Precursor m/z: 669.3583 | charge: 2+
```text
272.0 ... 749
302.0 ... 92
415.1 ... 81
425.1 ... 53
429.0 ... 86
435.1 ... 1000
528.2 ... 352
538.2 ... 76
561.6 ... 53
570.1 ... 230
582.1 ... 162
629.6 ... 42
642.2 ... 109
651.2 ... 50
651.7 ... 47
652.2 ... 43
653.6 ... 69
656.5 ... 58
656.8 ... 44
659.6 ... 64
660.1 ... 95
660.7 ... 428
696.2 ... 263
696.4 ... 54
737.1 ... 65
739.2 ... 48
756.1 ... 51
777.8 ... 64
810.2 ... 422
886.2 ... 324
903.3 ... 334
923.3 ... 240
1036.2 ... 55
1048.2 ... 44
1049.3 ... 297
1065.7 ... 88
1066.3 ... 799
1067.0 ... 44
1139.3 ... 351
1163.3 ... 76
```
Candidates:
  VVCLLNNFYPR (prob. 0.99)
Elemental formula: C62H96N16O15S | Error: +4.4 ppm | Intensity explained: 85% | Bonds covered: 9 of 10 | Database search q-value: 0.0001 | Precursor neutral mass: 1336.702 Da | Peptide ends: one end was not made by the enzyme | Residues the ladder does not order: none
Peak assignments: 272.0 is y2, 302.0 is b3, 415.1 is b4, 435.1 is y3, 528.2 is b5, 570.1 is y9^2, 582.1 is y4, 642.2 is b6, 660.7 is precursor-18^2, 696.2 is y5, 739.2 is b7-17, 756.1 is b7, 810.2 is y6, 886.2 is b8-17, 903.3 is b8, 923.3 is y7, 1048.2 is b9-18, 1049.3 is b9-17, 1066.3 is b9, 1139.3 is y9, 1163.3 is b10

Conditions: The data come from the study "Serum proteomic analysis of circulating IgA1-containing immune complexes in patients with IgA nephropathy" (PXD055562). The sample originates from Homo sapiens. Protein cleavage by trypsin. The instrument was LTQ Orbitrap Velos, and the fragmentation method was CID. Fragment masses are of low resolution, good to about 0.5 m/z.